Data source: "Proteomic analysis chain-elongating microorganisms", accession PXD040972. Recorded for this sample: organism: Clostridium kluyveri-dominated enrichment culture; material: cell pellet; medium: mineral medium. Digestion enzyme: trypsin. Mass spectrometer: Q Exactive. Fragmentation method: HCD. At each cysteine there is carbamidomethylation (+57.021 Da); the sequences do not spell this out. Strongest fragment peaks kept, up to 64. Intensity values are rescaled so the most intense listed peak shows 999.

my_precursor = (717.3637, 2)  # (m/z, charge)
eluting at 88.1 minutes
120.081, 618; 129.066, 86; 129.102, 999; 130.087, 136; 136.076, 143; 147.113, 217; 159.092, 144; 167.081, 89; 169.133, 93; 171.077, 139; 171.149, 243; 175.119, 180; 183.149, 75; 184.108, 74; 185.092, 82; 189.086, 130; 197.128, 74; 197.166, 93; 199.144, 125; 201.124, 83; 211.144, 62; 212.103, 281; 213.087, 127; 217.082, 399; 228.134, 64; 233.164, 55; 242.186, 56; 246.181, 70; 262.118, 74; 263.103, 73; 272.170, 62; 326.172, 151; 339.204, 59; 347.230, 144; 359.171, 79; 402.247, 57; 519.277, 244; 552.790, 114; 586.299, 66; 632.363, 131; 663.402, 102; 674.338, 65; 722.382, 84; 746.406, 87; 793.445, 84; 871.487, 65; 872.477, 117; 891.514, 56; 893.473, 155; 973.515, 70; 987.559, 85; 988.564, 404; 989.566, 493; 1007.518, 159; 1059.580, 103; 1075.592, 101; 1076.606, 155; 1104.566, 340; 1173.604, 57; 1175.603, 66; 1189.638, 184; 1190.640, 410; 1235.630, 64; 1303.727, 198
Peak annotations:
y1: 147.113
y2: 246.181
y3: 347.230
y5: 519.277
y6: 632.363
y7: 746.406
y8: 893.473
y9: 1007.518
y10: 1104.566
y10^2: 552.790
b2: 217.082
y1-H2O: 129.102
y1-NH3: 130.087
a2: 189.086
int DLP: 326.172
int PNF: 359.171
int PNFNI: 586.299
immonium F: 120.081
Ranked matches:
1. TDLPNFNIGDTVK, 90%
PTMs: none
Calculated mass: 1432.7198 Da
Bonds covered: 10 of 12
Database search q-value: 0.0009